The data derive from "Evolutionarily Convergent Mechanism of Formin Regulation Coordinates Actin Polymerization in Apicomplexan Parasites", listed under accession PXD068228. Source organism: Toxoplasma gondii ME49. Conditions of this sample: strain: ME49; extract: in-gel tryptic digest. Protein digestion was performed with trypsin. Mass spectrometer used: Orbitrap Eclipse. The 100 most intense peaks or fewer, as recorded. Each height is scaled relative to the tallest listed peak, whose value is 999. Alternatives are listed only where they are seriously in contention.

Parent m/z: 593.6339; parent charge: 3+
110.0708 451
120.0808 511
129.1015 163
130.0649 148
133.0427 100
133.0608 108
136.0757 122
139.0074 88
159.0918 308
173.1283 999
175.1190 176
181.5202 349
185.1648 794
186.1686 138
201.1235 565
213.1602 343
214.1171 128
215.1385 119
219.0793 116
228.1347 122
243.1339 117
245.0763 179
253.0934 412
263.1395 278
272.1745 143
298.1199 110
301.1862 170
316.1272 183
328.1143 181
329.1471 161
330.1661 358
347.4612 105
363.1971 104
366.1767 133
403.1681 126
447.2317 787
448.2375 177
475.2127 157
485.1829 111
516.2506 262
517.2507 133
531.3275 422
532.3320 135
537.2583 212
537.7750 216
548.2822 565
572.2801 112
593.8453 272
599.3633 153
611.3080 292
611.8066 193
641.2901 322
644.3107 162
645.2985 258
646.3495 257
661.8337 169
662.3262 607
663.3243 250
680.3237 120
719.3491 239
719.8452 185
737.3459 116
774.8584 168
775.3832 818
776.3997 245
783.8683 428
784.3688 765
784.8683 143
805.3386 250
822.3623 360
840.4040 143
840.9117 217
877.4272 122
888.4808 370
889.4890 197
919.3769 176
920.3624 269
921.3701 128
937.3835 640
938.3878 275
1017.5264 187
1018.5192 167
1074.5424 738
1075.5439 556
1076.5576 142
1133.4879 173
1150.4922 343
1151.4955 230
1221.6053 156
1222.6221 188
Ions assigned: 531.33 = y4 | 646.35 = y5 | 775.38 = y6 | 888.48 = y7 | 1017.53 = y8 | 1074.54 = y9 | 537.78 = y9++ | 1221.61 = y10 | 611.31 = y10++ | 661.83 = y11++ | 719.35 = y12++ | 783.87 = y13++ | 840.40 = y14++ | 213.16 = b2 | 129.10 = y1-H2O | 774.86 = y13-H2O++ | 185.16 = a2 | 120.08 = immonium F | 186.17 = a2 iso1 | 532.33 = y4 iso1 | 611.81 = y10++ iso1 | 719.85 = y12++ iso1 | 784.37 = y13++ iso1 | 784.87 = y13++ iso2 | 840.91 = y14++ iso1 | 889.49 = y7 iso1 | 1075.54 = y9 iso1
Best match: VLEDTFGEIEDVREK
Confidence: confident
Other contenders: none found
Modifications: none
Elemental formula: C77H123N19O29
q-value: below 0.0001
Protein match: Ribosomal RNA-processing protein 7 C-terminal domain-containing protein (TGME49_258500, S8F119)
Position in protein: 82-96
Organism: Toxoplasma gondii
Measured neutral mass: 1777.880 Da